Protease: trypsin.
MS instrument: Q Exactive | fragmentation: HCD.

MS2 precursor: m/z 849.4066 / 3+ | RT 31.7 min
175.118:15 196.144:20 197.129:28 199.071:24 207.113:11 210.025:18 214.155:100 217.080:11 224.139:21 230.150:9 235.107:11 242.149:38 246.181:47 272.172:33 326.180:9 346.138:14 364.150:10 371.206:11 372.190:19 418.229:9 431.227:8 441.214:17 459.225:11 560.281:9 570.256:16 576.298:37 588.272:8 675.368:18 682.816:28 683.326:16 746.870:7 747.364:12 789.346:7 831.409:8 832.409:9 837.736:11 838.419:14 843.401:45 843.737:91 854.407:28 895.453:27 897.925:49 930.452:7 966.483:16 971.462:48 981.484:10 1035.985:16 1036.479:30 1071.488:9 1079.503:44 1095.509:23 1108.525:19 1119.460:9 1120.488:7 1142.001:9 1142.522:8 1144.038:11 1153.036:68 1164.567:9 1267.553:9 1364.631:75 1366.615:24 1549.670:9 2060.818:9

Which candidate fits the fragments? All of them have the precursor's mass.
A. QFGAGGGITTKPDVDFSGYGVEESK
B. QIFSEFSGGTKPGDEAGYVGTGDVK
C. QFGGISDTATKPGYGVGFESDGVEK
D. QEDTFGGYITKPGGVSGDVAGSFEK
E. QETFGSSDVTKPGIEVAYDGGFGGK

Option B. Matched b and y ions: 0 for A, 17 for B, 0 for C, 0 for D and 1 for E.

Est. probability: 0.99
Explained peaks:
int. SE-H2O: 199.07
int. FS-CO: 207.11
a2+: 214.16
int. SE: 217.08
b2-H2O+: 224.14
int. TK: 230.15
int. FS: 235.11
b2+: 242.15
y2+: 246.18
int. FSE-H2O: 346.14
int. FSE: 364.15
b3-H2O+: 371.21
b3-NH3+: 372.19
y4+: 418.23
b4-NH3+: 459.23
y6+: 576.30
b5-NH3+: 588.27
y7+: 675.37
y14++: 682.82
y15++: 746.87
y8+: 838.42
precursor-H2O+++: 843.40
precursor-NH3+++: 843.74
y18++: 854.41
y9+: 895.45
y19++: 897.93
y10+: 966.48
y20++: 971.46
y21++: 1035.99
b10-H2O+: 1036.48
y22++: 1079.50
b23-H2O++: 1142.00
b23-NH3++: 1142.52
y23-H2O++: 1144.04
y23++: 1153.04
b11-H2O+: 1164.57
y14+: 1364.63